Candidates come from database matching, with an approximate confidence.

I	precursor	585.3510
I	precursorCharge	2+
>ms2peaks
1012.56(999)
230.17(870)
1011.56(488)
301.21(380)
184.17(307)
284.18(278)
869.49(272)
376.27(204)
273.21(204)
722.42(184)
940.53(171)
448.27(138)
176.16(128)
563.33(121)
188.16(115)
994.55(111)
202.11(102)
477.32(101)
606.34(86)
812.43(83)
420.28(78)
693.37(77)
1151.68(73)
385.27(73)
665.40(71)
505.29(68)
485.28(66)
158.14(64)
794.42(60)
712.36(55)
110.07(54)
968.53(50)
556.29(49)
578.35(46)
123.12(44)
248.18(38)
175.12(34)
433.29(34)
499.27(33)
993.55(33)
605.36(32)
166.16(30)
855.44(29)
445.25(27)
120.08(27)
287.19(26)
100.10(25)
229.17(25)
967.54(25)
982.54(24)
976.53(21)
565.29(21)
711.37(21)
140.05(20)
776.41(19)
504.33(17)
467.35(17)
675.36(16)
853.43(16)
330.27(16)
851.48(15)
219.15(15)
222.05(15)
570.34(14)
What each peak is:
  376.27 y1
  477.32 y2
  665.40 y4
  722.42 y5
  869.49 y6
  301.21 b1
  448.27 b2
  505.29 b3
  606.34 b4
  693.37 b5
  794.42 b6
  851.48 y6-H2O
  675.36 b5-H2O
  776.41 b6-H2O
  273.21 a1
  420.28 a2
  578.35 a4
  120.08 immonium F
  230.17 tag ion
Possible identities:
  (+229.16)-AFGTSTK(+229.16)	0.99
PTMs: a TMT 6/10/11-plex tag on the N-terminus and a TMT 6/10/11-plex tag on K7
Chemical formula: C47[13C]8H90N10[15N]2O15
Theoretical neutral mass: 1168.6858 Da
Error: +1.4 ppm
Backbone bonds with an ion: 6 of 6
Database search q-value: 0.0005
Measured neutral mass: 1168.687 Da
Order not fixed by the main ion series: none

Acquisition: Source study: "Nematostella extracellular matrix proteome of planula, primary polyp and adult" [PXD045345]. The sample analysed here came from Nematostella vectensis. Experimental condition: material: decellularized mesoglea (extracellular matrix). Protein digestion was performed with trypsin. Instrument for these spectra: Q Exactive.